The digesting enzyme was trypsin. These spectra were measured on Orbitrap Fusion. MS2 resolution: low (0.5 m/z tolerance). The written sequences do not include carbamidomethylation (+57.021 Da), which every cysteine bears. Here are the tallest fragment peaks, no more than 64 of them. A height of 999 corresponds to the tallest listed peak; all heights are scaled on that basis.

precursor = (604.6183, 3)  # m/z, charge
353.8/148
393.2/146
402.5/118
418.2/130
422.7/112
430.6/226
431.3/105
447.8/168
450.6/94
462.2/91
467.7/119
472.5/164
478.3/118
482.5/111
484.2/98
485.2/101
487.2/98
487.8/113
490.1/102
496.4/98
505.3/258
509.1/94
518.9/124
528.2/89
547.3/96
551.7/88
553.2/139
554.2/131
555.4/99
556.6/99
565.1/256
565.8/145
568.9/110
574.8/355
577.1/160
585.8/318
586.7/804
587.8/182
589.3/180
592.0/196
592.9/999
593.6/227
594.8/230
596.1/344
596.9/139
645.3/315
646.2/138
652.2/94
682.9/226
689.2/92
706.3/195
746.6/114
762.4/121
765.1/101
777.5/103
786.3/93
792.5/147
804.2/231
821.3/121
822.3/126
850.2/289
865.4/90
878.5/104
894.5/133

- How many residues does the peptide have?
  Length: 16 residues.

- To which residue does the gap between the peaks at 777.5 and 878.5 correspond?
  Observed difference: 101.0. Matching residue: threonine (T). Residue mass: 101.0.

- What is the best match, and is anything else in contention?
  * EKGGYEITIDNSSENR, probability 0.99

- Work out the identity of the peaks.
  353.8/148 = ?
393.2/146 = ?
402.5/118 = ?
418.2/130 = y3
422.7/112 = ?
430.6/226 = ?
431.3/105 = ?
447.8/168 = ?
450.6/94 = ?
462.2/91 = ?
467.7/119 = ?
472.5/164 = ?
478.3/118 = ?
482.5/111 = ?
484.2/98 = ?
485.2/101 = ?
487.2/98 = ?
487.8/113 = ?
490.1/102 = ?
496.4/98 = b9²⁺
505.3/258 = y4
509.1/94 = ?
518.9/124 = ?
528.2/89 = ?
547.3/96 = ?
551.7/88 = ?
553.2/139 = ?
554.2/131 = ?
555.4/99 = ?
556.6/99 = ?
565.1/256 = ?
565.8/145 = ?
568.9/110 = ?
574.8/355 = y10²⁺
577.1/160 = ?
585.8/318 = ?
586.7/804 = ?
587.8/182 = ?
589.3/180 = ?
592.0/196 = ?
592.9/999 = ?
593.6/227 = ?
594.8/230 = ?
596.1/344 = ?
596.9/139 = ?
645.3/315 = b12-H2O²⁺
646.2/138 = ?
652.2/94 = ?
682.9/226 = ?
689.2/92 = ?
706.3/195 = y6
746.6/114 = ?
762.4/121 = b14²⁺
765.1/101 = ?
777.5/103 = b7
786.3/93 = ?
792.5/147 = ?
804.2/231 = ?
821.3/121 = y7
822.3/126 = ?
850.2/289 = ?
865.4/90 = ?
878.5/104 = b8
894.5/133 = ?

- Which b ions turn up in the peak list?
  b7, b8, b9 and b14.

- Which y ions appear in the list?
  y3, y4, y6, y7 and y10.

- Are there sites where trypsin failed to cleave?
  Yes: after K2 (1 in all).

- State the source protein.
  Cytochrome f (petA, A0A097A058), residues 221 to 236 (other genes whose proteins hold it: 4).